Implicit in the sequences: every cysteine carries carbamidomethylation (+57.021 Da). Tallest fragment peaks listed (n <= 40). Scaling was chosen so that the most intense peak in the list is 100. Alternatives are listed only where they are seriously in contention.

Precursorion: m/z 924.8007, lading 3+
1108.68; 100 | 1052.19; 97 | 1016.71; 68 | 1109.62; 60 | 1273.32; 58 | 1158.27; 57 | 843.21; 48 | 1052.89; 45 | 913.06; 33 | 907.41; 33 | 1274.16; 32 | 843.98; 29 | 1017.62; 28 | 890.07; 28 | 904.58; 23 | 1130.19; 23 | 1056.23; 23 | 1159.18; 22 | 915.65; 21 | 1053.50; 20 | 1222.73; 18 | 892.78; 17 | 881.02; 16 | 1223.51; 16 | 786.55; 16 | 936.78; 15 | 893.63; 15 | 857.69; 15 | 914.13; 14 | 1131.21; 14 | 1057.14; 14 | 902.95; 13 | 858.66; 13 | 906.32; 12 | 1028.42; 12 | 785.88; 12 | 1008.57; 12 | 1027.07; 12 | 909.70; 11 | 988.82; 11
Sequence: INTEVIACSVDSQFTHLAWINTPR
P(correct): 99%
Bond coverage: 9 of 23 | Residues the ladder does not order: I1-N2, S9-D11, S12-A18, W19-R24
Fragment annotation:
  785.88 y13++
  786.55 y6+
  843.21 y14++ or y22-H2O+++
  936.78 y16++
  1016.71 y17++
  1052.19 y18++
  1108.68 y19++
  1158.27 y20++
  1222.73 y21++
  1273.32 y22++

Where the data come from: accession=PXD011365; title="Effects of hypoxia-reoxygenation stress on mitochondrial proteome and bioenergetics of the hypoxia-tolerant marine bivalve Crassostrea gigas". Biological source: Magallana gigas. Digestion was done with trypsin. Ions fragmented via CID. Low-resolution MS/MS; allow 0.5 m/z on fragment masses.